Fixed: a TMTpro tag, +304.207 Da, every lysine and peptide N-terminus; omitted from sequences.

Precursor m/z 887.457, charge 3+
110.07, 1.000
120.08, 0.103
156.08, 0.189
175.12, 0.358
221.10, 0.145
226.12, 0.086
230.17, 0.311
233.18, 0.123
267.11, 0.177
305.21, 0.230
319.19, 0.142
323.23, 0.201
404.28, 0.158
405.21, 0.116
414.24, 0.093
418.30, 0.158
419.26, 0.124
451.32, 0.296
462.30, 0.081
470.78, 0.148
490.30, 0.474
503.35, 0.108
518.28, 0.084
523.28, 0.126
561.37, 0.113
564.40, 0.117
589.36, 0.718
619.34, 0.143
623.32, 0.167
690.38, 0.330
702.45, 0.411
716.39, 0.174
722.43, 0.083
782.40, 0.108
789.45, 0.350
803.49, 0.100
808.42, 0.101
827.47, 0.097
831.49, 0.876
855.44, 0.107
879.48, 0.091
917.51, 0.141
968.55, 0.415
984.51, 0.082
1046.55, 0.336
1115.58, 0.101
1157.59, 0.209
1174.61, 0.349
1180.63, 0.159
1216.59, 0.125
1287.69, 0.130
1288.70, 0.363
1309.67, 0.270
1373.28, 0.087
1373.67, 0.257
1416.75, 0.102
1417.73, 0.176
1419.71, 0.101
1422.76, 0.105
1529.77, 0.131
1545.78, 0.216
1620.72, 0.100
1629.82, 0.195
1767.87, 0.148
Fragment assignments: y1 +R at 175.12, y3 +TE at 405.21, y5 +TL at 619.34, y6 +A at 690.38, y7 +V at 789.45, y8 +Q at 917.51, y9 +E at 1046.55, y10 +Q at 1174.61, y11 +L at 1287.69, y13 +EE at 1545.78, b1 +N at 419.26, b2 +A at 490.30, b3 +V at 589.36, b4 +L at 702.45, b5 +E at 831.49, b6 +H at 968.55, b7 +M(ox) at 1115.58, b9 +EE at 1373.67, y10-NH3 at 1157.59, b8-CH4SO at 1180.63, b9-CH4SO at 1309.67, b10-CH4SO at 1422.76, a2 at 462.30, a3 at 561.37, a5 at 803.49, internal EH at 267.11, H immonium at 110.07, whole tag at 305.21
Best hit: NAVLEHM(ox)EELQEQVATLTER
Certainty: near certain
Mods: oxidation on M7 | Formula: C106[13C]7H187N29[15N]2O40S | Calculated monoisotopic mass: 2659.3448 Da | Intensity explained: 62% | Cleavages seen: 16 of 19 | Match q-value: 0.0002 | From protein: Formin-like protein 1 (Fmnl1, Q9JL26) | Position in protein: 394-413 | Organism: Mus musculus | Residues the ladder does not order: T16-L17, T18-E19

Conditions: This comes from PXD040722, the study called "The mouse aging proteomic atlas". organism=Mus musculus. Sample conditions: strain: C57BL/6J; genotype: wild type; mixed in run: ages 6, 15, 24 and 30 months. Digest: trypsin. MS/MS acquired on Orbitrap Fusion Lumos.